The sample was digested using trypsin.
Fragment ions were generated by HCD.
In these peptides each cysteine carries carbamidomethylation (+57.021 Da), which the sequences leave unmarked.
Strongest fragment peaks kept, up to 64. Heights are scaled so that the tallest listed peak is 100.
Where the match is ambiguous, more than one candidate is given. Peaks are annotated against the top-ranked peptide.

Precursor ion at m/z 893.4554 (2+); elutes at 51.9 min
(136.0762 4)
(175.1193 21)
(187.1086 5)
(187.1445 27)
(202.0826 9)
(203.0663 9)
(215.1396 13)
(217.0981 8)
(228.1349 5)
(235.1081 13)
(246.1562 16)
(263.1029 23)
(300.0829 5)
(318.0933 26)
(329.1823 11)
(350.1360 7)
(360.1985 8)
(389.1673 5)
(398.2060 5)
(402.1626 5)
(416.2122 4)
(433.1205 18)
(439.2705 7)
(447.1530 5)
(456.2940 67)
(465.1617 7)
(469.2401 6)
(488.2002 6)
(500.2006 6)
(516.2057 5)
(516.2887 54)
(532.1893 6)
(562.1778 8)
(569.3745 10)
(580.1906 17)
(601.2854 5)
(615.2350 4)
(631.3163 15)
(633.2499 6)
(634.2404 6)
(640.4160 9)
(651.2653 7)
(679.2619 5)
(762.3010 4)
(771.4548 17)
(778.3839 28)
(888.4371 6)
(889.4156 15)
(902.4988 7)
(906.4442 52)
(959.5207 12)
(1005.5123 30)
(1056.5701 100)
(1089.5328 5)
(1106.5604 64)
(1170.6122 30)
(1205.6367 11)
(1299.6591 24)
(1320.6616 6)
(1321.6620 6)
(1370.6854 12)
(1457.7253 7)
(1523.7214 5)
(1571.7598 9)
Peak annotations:
m/z 1056.5701: y10
m/z 456.2940: y4
m/z 1170.6122: y11
m/z 187.1445: a2
m/z 1299.6591: y12
m/z 175.1193: y1
m/z 771.4548: y7
m/z 246.1562: y2
m/z 215.1396: b2
m/z 1370.6854: y13
m/z 959.5207: y9
m/z 329.1823: b3
m/z 569.3745: y5
m/z 202.0826: int NS
m/z 640.4160: y6
m/z 1571.7598: y15
m/z 439.2705: y4-NH3
m/z 1457.7253: y14
m/z 902.4988: y8
m/z 488.2002: int PGMMA
m/z 469.2401: b5-H2O
m/z 228.1349: int IN
m/z 402.1626: int NSAE
m/z 601.2854: int PGMMAI
m/z 398.2060: b4-H2O
m/z 1523.7214: b15-NH3
m/z 416.2122: b4
First choice: TINSAENPGMMAIPLAR
Probability: 99%
Modifications: none | Precursor error: +2.8 ppm | Cleavages seen: 14 of 16 | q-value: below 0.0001 | Measured neutral mass: 1784.896 Da | Residues the ladder does not order: T1-I2, P14-L15
Likely co-fragmented peptide: FDSDDVTVQFDGVNAR (2+, m/z 892.91): b2 263.1029, b3 350.1360, y3 360.1985, b4 465.1617, y5 516.2887, b5 580.1906, y6 631.3163, b6 679.2619, y7 778.3839, y8 906.4442, y9 1005.5123, y10 1106.5604, y12 1320.6616